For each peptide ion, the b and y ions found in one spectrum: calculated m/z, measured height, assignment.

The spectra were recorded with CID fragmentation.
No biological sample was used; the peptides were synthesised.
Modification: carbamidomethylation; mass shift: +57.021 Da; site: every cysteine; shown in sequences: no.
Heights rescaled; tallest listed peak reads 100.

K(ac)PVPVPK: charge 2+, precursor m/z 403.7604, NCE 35
mz:563.3552 ab:100 b5
mz:244.1656 ab:72 y2
mz:367.2340 ab:55 b3
mz:636.4079 ab:52 y6
mz:440.2867 ab:37 y4
mz:539.3552 ab:31 y5
mz:268.1656 ab:23 b2
mz:660.4079 ab:7 b6
mz:147.1128 ab:6 y1
mz:232.6470 ab:6 b4++
mz:464.2867 ab:5 b4
mz:330.7076 ab:4 b6++
mz:318.7076 ab:2 y6++
mz:343.2340 ab:2 y3

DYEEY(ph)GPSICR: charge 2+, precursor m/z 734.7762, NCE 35
mz:689.3399 ab:100 y6
mz:932.3696 ab:63 y7
mz:335.1496 ab:50 y2
mz:632.3185 ab:49 y5
mz:780.2124 ab:42 b5
mz:595.7310 ab:40 y9++
mz:837.2339 ab:30 b6
mz:1061.4122 ab:25 y8
mz:1134.4027 ab:18 b9
mz:448.2337 ab:17 y3
mz:408.1401 ab:16 b3
mz:537.1827 ab:15 b4
mz:279.0975 ab:14 b2
mz:677.2627 ab:10 y10++
mz:535.2657 ab:9 y4
mz:1021.3187 ab:9 b8
mz:1190.4547 ab:9 y9
mz:1294.4333 ab:9 b10
mz:531.2097 ab:5 y8++
mz:934.2866 ab:4 b7
mz:345.1736 ab:3 y6++
mz:466.6884 ab:2 y7++
mz:316.6629 ab:1 y5++

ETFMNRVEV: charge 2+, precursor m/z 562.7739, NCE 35
mz:504.2344 ab:100 b8++
mz:616.3413 ab:40 y5
mz:878.4189 ab:36 b7
mz:894.4502 ab:22 y7
mz:247.1288 ab:21 y2
mz:447.7287 ab:21 y7++
mz:747.3818 ab:19 y6
mz:509.2065 ab:17 b4
mz:502.2984 ab:16 y4
mz:1007.4615 ab:10 b8
mz:346.1973 ab:9 y3
mz:378.1660 ab:9 b3
mz:779.3505 ab:9 b6
mz:231.0975 ab:7 b2
mz:439.7131 ab:7 b7++
mz:374.1945 ab:5 y6++
mz:498.2526 ab:5 y8++
mz:251.6528 ab:3 y4++
mz:390.1789 ab:3 b6++

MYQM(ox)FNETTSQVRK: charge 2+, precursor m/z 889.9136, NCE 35
mz:819.4683 ab:100 y7
mz:718.4206 ab:83 y6
mz:1062.5538 ab:83 y9
mz:1209.6222 ab:83 y10
mz:617.3729 ab:50 y5
mz:742.8618 ab:50 y12++
mz:824.3934 ab:50 y13++
mz:948.5109 ab:50 y8
mz:1356.6576 ab:50 y11
mz:402.2823 ab:33 y3
mz:423.1697 ab:33 b3
mz:570.2051 ab:33 b4
mz:717.2735 ab:33 b5
mz:816.8609 ab:33 b13++
mz:960.3590 ab:33 b7
mz:303.2139 ab:17 y2
mz:530.3409 ab:17 y4

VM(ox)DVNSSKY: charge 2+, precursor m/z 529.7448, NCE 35
mz:812.3785 ab:100 y7
mz:439.2078 ab:36 b8++
mz:598.2831 ab:30 y5
mz:877.4084 ab:24 b8
mz:182.0812 ab:22 y1
mz:484.2402 ab:21 y4
mz:247.1111 ab:18 b2
mz:461.2065 ab:18 b4
mz:362.1380 ab:17 b3
mz:480.2106 ab:17 y8++
mz:749.3134 ab:17 b7
mz:697.3515 ab:13 y6
mz:575.2494 ab:11 b5
mz:959.4139 ab:11 y8
mz:310.1761 ab:10 y2
mz:397.2082 ab:9 y3
mz:662.2814 ab:7 b6
mz:406.6929 ab:3 y7++
mz:299.6452 ab:1 y5++

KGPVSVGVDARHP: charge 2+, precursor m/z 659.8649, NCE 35
mz:602.3333 ab:100 b12++
mz:480.2677 ab:85 y4
mz:839.4622 ab:84 b9
mz:595.2947 ab:49 y5
mz:567.3067 ab:32 y11++
mz:751.3846 ab:32 y7
mz:595.8174 ab:29 y12++
mz:937.4850 ab:23 y9
mz:850.4530 ab:15 y8
mz:1066.6003 ab:14 b11
mz:533.8038 ab:11 b11++
mz:568.3453 ab:10 b6
mz:694.3631 ab:8 y6
mz:382.2449 ab:7 b4
mz:625.3668 ab:7 b7
mz:724.4352 ab:7 b8
mz:518.7803 ab:6 y10++
mz:253.1295 ab:5 y2
mz:1203.6593 ab:5 b12
mz:409.2306 ab:4 y3
mz:455.7533 ab:4 b10++
mz:469.2769 ab:4 b5
mz:1190.6277 ab:4 y12
mz:1036.5535 ab:3 y10
mz:910.4993 ab:2 b10
mz:1133.6062 ab:2 y11
mz:425.7301 ab:1 y8++